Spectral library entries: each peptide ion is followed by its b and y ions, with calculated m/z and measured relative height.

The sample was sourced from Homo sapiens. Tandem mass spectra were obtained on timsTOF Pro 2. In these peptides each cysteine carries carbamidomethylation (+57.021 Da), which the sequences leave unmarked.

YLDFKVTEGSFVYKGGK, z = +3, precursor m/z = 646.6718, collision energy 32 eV
261.156|56 [y3]
334.176|23 [b5²⁺]
389.251|42 [y4]
392.182|95 [b3]
399.729|100 [y7²⁺]
443.245|21 [y8²⁺]
471.756|38 [y9²⁺]
498.755|65 [b8²⁺]
527.266|46 [b9²⁺]
536.277|28 [y10²⁺]
539.250|29 [b4]
552.314|100 [y5]
586.801|83 [y11²⁺]
636.335|51 [y12²⁺]
651.382|76 [y6]
667.345|11 [b5]
700.383|22 [y13²⁺]
766.413|10 [b6]
773.917|90 [y14²⁺]
798.451|50 [y7]
831.430|11 [y15²⁺]
867.461|40 [b7]
885.483|13 [y8]
887.972|72 [y16²⁺]
942.504|59 [y9]
996.504|10 [b8]
1053.525|24 [b9]
1071.547|26 [y10]
1172.595|51 [y11]
1271.663|26 [y12]
1287.626|21 [b11]
1386.694|52 [b12]
1399.758|10 [y13]

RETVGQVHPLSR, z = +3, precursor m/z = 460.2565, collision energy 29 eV
286.151|13 [b2]
305.177|6 [y5²⁺]
375.235|26 [y3]
387.199|31 [b3]
447.251|19 [y8²⁺]
472.288|100 [y4]
486.267|20 [b4]
543.289|36 [b5]
609.347|34 [y5]
671.347|48 [b6]
770.416|27 [b7]
893.495|29 [y8]

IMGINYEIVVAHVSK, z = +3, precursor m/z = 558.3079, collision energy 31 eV
302.153|61 [b3]
333.213|42 [y3]
415.237|67 [b4]
470.272|96 [y4]
529.280|14 [b5]
541.309|100 [y5]
640.378|29 [y6]
739.446|15 [y7]
821.386|81 [b7]
852.530|40 [y8]
934.470|67 [b8]
981.573|33 [y9]
1258.679|17 [y11]

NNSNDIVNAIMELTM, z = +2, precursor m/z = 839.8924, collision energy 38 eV
229.093|24 [b2]
251.106|94 [y2]
316.125|31 [b3]
364.190|34 [y3]
430.168|14 [b4]
493.233|19 [y4]
545.195|65 [b5]
624.273|37 [y5]
658.279|77 [b6]
737.357|28 [y6]
757.348|39 [b7]
808.394|7 [y7]
871.390|18 [b8]
922.437|11 [y8]
942.428|96 [b9]
1021.506|20 [y9]
1055.512|100 [b10]
1186.552|17 [b11]
1315.595|38 [b12]
1428.679|11 [b13]
1529.726|3 [b14]

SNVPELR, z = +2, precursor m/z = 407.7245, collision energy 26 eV
202.082|87 [b2]
288.203|100 [y2]
417.246|45 [y3]
514.298|13 [y4]
613.367|43 [y5]

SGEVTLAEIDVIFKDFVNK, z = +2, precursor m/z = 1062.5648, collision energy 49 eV
261.156|56 [y2]
274.103|60 [b3]
373.172|27 [b4]
474.219|96 [b5]
587.304|55 [b6]
622.320|71 [y5]
658.341|100 [b7]
750.414|67 [y6]
897.483|13 [y7]
900.467|33 [b9]
1010.567|64 [y8]
1109.635|31 [y9]
1114.563|13 [b11]
1224.662|47 [y10]
1227.647|27 [b12]
1337.746|31 [y11]
1466.789|14 [y12]
1537.826|13 [y13]

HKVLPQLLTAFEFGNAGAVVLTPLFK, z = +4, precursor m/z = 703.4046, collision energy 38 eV
352.216|43 [b6²⁺]
365.230|80 [b3]
465.300|48 [b8²⁺]
478.314|95 [b4]
504.318|89 [y4]
605.366|21 [y5]
689.398|52 [b12²⁺]
817.518|38 [y7]
848.464|80 [b15²⁺]
916.587|46 [y8]
948.012|18 [b18²⁺]
987.624|100 [y9]
1044.645|18 [y10]
1101.678|41 [b10]

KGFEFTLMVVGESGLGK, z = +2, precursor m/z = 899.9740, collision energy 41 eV
374.240|16 [y4]
461.272|47 [y5]
462.235|100 [b4]
609.303|37 [b5]
647.336|61 [y7]
746.404|56 [y8]
823.435|16 [b7]
845.473|34 [y9]
954.475|32 [b8]
1053.544|87 [b9]
1089.597|92 [y11]
1152.612|55 [b10]
1190.645|61 [y12]

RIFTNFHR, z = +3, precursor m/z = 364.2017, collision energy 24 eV
270.192|34 [b2]
312.178|11 [y2]
417.261|25 [b3]
459.246|20 [y3]
518.309|12 [b4]
573.289|45 [y4]
632.352|100 [b5]

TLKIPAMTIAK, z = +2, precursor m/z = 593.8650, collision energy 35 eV
331.234|2 [y3]
343.234|27 [b3]
432.282|19 [y4]
456.318|55 [b4]
563.322|3 [y5]
634.359|3 [y6]
731.412|100 [y7]
755.448|12 [b7]
844.496|3 [y8]
856.496|2 [b8]
972.591|18 [y9]
1040.617|8 [b10]

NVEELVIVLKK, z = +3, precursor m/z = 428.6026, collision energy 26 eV
388.292|94 [y3]
471.323|25 [y8²⁺]
487.360|100 [y4]
600.444|46 [y5]
699.513|33 [y6]
941.639|30 [y8]

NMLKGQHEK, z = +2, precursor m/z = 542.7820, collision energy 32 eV
246.091|34 [b2]
359.175|10 [b3]
413.214|19 [y3]
598.294|100 [y5]
726.389|46 [y6]
839.473|19 [y7]
938.451|9 [b8]

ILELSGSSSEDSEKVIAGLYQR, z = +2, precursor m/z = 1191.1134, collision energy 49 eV
303.178|39 [y2]
556.334|100 [b5]
613.356|21 [b6]
636.346|86 [y5]
707.383|18 [y6]
820.468|89 [y7]
919.536|20 [y8]
1047.631|18 [y9]
1263.706|59 [y11]
1378.733|41 [y12]